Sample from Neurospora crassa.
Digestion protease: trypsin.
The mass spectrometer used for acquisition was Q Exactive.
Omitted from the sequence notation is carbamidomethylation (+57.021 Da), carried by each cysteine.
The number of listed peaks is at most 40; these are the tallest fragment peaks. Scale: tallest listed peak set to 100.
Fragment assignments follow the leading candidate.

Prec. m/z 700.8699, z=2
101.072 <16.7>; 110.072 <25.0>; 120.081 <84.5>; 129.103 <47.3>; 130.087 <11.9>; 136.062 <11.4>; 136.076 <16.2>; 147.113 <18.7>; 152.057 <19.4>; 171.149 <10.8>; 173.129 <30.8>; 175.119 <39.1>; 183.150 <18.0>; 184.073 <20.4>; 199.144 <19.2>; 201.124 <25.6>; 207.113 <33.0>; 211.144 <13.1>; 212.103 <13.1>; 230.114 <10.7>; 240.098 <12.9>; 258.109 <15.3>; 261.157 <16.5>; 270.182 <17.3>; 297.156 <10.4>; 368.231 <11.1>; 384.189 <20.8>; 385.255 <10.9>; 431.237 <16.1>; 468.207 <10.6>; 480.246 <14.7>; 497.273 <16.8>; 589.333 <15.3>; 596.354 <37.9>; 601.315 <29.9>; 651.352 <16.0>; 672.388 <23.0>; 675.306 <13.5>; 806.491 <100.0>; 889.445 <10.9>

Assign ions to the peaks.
{"173.13": "a2", "175.12": "y1", "201.12": "b2", "368.23": "y3-NH3", "384.19": "b4-H3PO4", "385.26": "y3", "497.27": "b5-H3PO4", "596.35": "y5", "806.49": "y7"}

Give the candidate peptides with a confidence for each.
TVS(+79.97)NLPIPNPLR (confidence 0.95)